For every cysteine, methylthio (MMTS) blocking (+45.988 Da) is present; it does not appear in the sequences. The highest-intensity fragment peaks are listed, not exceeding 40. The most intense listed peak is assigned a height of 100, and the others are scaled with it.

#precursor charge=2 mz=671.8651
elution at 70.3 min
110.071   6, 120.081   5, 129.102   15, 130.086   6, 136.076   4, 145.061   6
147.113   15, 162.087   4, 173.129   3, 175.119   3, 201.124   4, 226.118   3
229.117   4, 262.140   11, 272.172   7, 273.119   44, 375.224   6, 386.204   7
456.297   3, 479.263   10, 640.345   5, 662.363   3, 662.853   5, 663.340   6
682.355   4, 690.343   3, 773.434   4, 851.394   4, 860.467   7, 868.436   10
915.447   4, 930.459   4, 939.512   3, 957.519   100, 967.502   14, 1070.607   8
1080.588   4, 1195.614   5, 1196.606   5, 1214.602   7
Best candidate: SGQLPSSMVALPR
How sure: very high
PTMs: none | Chemical formula: C57H99N17O18S | Theoretical neutral mass: 1341.7075 Da | Matched intensity: 56% | Precursor neutral mass: 1341.716 Da | Order taken from the database: S1-G2, S7-V9, A10-L11
Peak annotations: 145.061 (b2); 175.119 (y1); 272.172 (y2); 273.119 (b3); 386.204 (b4); 456.297 (y4); 479.263 (y9++); 662.853 (prec-H2O++); 773.434 (y7); 860.467 (y8); 939.512 (y9-H2O); 957.519 (y9); 1070.607 (y10)

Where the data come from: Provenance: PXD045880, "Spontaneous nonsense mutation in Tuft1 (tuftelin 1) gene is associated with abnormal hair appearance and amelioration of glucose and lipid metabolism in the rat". This one is from Rattus norvegicus. Conditions of this sample: strain: BXH6 recombinant inbred; material: liver; genotype: Tuft1 nonsense mutant. Proteins were digested with trypsin. Mass spectrometer Orbitrap Exploris 480, fragmentation HCD.